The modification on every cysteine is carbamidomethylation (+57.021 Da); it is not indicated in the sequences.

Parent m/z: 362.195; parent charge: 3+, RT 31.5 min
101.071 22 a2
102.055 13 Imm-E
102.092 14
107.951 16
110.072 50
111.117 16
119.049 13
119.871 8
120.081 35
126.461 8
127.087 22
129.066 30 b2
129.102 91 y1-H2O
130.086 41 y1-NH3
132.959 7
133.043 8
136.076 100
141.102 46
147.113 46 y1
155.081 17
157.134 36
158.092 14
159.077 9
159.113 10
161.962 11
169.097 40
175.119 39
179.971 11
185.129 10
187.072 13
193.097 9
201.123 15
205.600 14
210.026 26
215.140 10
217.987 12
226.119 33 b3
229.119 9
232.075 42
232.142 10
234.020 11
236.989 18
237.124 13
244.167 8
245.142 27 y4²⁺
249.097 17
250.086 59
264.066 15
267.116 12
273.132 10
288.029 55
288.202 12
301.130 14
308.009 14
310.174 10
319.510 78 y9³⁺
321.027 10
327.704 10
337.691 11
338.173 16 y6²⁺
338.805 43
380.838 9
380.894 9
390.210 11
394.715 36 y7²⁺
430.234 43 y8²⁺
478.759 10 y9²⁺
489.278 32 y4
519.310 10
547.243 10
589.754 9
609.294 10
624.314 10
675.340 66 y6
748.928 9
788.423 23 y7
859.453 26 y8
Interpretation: AGPALGEGERK 99%
Modifications: none
Theoretical neutral mass: 1083.5673 Da
Intensity explained: 36%
Bond coverage: 6 of 10
From protein: Serrate RNA effector molecule homolog (Srrt, Q99MR6)
Measured neutral mass: 1083.563 Da
Stretches of unproven order: A1-G2, G6-E7, G8-R10

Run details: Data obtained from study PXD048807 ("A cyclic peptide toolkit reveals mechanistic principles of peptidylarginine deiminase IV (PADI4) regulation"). Species of origin: Mus musculus. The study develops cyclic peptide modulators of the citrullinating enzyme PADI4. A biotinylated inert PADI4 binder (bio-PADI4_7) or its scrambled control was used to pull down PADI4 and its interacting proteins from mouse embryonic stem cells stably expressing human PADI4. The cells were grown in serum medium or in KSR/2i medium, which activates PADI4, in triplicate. Conditions of this sample: strain: E14 mouse embryonic stem cells; material: cell lysate; genotype: stable expression of human PADI4; extract: cyclic peptide pull-down. The digesting enzyme was trypsin. Note that the data were acquired on Q Exactive with HCD fragmentation.